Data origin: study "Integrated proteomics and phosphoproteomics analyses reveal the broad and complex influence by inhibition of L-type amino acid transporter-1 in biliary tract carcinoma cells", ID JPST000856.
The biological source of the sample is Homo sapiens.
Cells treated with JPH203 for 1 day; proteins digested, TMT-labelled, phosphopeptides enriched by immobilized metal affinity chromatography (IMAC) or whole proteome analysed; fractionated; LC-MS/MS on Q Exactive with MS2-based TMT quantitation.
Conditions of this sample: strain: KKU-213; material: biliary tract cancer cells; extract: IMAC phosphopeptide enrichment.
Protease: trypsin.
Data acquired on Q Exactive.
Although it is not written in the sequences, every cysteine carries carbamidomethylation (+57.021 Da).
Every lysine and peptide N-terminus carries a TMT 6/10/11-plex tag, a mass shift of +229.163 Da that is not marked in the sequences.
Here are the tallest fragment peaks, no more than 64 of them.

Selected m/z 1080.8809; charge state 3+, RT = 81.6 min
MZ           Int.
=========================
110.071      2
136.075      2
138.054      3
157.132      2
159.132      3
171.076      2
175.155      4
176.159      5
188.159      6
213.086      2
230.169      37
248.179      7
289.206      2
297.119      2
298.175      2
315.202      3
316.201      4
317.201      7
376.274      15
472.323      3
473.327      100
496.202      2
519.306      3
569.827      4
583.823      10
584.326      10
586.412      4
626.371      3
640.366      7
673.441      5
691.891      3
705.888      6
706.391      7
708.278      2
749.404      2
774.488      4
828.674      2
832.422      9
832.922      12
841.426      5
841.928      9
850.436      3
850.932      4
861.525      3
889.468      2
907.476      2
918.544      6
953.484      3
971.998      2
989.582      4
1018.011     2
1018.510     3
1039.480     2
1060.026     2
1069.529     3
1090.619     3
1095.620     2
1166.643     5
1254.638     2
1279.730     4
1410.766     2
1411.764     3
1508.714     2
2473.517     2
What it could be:
- SFSKEELMSS[+79.9663]DLEETAGSTSIPK	good
- SFSKEELMS[+79.9663]SDLEETAGSTSIPK	speculative
These differ only in where the modification sits.
Modified residues: phosphorylation on S10; Chemical formula: C128[13C]12H230N28[15N]3O51PS; Mass error: +2.5 ppm; Species: Homo sapiens; Observed mass: 3239.621 Da
Annotated peaks (best match): 230.17: intact tag, 289.21: a1, 298.18: internal SIP, 317.20: b1, 376.27: y1, 473.33: y2, 519.31: b5++, 583.82: b6++, 584.33: b6++ iso1, 586.41: y3, 640.37: b7++, 673.44: y4, 705.89: b8++, 706.39: b8++ iso1, 749.40: b9++, 774.49: y5, 841.43: b11-H3PO4++, 841.93: b11-H3PO4++ iso1, 861.53: y6, 918.54: y7, 989.58: y8, 1090.62: y9, 1166.64: b6, 1279.73: b7, 1410.77: b8, 1411.76: b8 iso1